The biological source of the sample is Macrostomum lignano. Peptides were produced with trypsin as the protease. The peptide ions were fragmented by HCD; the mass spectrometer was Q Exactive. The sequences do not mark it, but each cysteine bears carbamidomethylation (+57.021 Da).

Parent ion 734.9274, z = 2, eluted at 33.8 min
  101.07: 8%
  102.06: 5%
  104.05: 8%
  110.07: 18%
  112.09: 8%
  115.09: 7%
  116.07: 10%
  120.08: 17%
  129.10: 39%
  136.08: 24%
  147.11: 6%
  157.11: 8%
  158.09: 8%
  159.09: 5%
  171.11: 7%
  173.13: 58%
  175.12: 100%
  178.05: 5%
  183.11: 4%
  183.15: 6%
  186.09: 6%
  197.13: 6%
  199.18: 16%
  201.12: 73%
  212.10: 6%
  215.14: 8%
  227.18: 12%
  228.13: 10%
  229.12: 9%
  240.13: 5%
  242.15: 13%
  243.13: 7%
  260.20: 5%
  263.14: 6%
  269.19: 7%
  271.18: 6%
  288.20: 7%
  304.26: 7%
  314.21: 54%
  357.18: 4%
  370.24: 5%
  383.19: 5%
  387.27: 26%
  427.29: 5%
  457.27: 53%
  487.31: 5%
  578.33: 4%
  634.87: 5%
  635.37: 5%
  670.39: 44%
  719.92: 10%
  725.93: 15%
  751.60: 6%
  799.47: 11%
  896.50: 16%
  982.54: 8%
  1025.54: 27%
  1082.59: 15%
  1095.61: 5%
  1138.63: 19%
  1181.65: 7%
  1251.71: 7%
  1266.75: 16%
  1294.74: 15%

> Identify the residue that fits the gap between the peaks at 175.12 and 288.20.
Spacing 113.08 -> leucine or isoleucine (L/I), residue mass 113.08.

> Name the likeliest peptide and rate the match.
SLLIESRPGEVIR
P(correct): 0.99
Could also be: none close

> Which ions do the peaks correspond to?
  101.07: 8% none
  102.06: 5% Imm-E
  104.05: 8% none
  110.07: 18% none
  112.09: 8% Imm-R-NH3
  115.09: 7% none
  116.07: 10% none
  120.08: 17% none
  129.10: 39% none
  136.08: 24% none
  147.11: 6% none
  157.11: 8% y1-H2O
  158.09: 8% y1-NH3
  159.09: 5% none
  171.11: 7% none
  173.13: 58% a2
  175.12: 100% y1
  178.05: 5% none
  183.11: 4% b2-H2O
  183.15: 6% none
  186.09: 6% none
  197.13: 6% none
  199.18: 16% int LL-CO
  201.12: 73% b2
  212.10: 6% none
  215.14: 8% int IE-CO
  227.18: 12% int LL
  228.13: 10% none
  229.12: 9% int EV
  240.13: 5% none
  242.15: 13% none
  243.13: 7% int IE
  260.20: 5% none
  263.14: 6% none
  269.19: 7% none
  271.18: 6% y2-NH3
  288.20: 7% y2
  304.26: 7% none
  314.21: 54% b3
  357.18: 4% none
  370.24: 5% y3-NH3
  383.19: 5% int PGEV
  387.27: 26% y3
  427.29: 5% b4
  457.27: 53% y8++
  487.31: 5% none
  578.33: 4% y10++
  634.87: 5% y11++
  635.37: 5% y11++ isotope
  670.39: 44% y6
  719.92: 10% none
  725.93: 15% parent-H2O++
  751.60: 6% none
  799.47: 11% b7
  896.50: 16% y8-NH3
  982.54: 8% none
  1025.54: 27% y9-NH3
  1082.59: 15% b10
  1095.61: 5% none
  1138.63: 19% y10-NH3
  1181.65: 7% b11
  1251.71: 7% y11-NH3
  1266.75: 16% a12
  1294.74: 15% b12

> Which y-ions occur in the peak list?
y1, y2, y3, y6, y8, y10 and y11.